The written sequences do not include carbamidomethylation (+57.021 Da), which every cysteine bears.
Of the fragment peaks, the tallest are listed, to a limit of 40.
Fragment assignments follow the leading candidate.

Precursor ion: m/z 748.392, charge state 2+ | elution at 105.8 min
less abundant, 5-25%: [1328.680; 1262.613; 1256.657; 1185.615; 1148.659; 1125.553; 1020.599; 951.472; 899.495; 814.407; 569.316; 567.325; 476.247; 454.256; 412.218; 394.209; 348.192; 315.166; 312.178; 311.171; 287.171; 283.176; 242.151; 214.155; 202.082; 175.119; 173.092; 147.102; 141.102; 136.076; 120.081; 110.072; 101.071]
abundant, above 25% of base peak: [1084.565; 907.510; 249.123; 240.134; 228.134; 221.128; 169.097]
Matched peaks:
y1 +R 175.119
y10 1084.565
y11 +T 1185.615
y12 +A 1256.657
b2 +PA 169.097
b3 +A 240.134
b4 +A 311.171
b5 +T 412.218
b5-H2O 394.209
a2 141.102
a4 283.176
internal LGA 242.151
internal AAAT 315.166
Call: PAAATPEELLGAAER
Reliability: 90%
Close rivals: none
Modifications: none; Calculated mass: 1494.7678 Da; Explained intensity: 34%; Backbone bonds with an ion: 5 of 14; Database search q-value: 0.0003

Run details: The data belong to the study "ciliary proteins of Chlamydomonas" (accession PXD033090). Species: Chlamydomonas reinhardtii. Conditions of this sample: strain: 21gr (CC-1690, mt+); genotype: wild type; material: cilia. The enzyme used for digestion was trypsin. MS/MS on Q Exactive HF, fragmentation by HCD.